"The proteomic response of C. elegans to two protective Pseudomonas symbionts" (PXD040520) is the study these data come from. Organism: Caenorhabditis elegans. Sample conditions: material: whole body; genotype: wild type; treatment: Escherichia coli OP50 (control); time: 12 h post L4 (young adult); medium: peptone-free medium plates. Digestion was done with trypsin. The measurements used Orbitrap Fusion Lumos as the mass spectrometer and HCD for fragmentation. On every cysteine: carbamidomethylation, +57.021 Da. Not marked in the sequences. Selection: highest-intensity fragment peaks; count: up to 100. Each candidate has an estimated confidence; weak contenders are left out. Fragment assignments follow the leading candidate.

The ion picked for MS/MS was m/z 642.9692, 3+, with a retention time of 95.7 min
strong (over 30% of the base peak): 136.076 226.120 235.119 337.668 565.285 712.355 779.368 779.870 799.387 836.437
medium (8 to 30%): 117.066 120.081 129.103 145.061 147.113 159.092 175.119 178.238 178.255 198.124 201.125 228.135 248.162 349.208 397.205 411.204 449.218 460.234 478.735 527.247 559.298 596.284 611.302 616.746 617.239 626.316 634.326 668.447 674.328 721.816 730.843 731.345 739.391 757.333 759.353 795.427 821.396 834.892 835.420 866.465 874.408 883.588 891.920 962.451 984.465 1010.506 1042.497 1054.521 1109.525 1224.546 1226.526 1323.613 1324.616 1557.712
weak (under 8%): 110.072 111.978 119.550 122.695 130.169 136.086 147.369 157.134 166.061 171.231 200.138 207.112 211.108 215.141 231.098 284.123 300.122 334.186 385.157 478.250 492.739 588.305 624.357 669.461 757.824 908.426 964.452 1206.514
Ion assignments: y1 147.113, y2 248.162, y3 349.208, y4 478.250, y5 565.285, y6 712.355, y7 799.387, y8 962.451, y9 1109.525, y10 1224.546, y11 1323.613, y12 2+ 730.843, y13 1557.712, y13 2+ 779.368, y15 2+ 891.920, b2 145.061, y1-H2O 129.103, y14-NH3 2+ 834.892, b5-H2O 449.218, a2 117.066, int(PQPH) 460.234, int(PQPHV) 559.298, int(PHVDF) 596.284, int(PQPHVD) 674.328, int(PHVDFY) 759.353, imm. H 110.072, imm. F 120.081, imm. Y 136.076, y12 2+ M+1 731.345, y13 2+ M+1 779.870, y11 M+1 1324.616
ID: GSPQPHVDFYSFSETTK [almost certain, 99%]
Modified residues: none; Molecular formula: C87H123N21O29; Calculated monoisotopic mass: 1925.8796 Da; Mass error: +3.2 ppm; Intensity explained: 49%; Bond coverage: 14 of 16; Source protein: Muscle M-line assembly protein unc-89 (unc-89, O01761); Residues: 3112-3128; Species: Caenorhabditis elegans; Precursor neutral mass: 1925.886 Da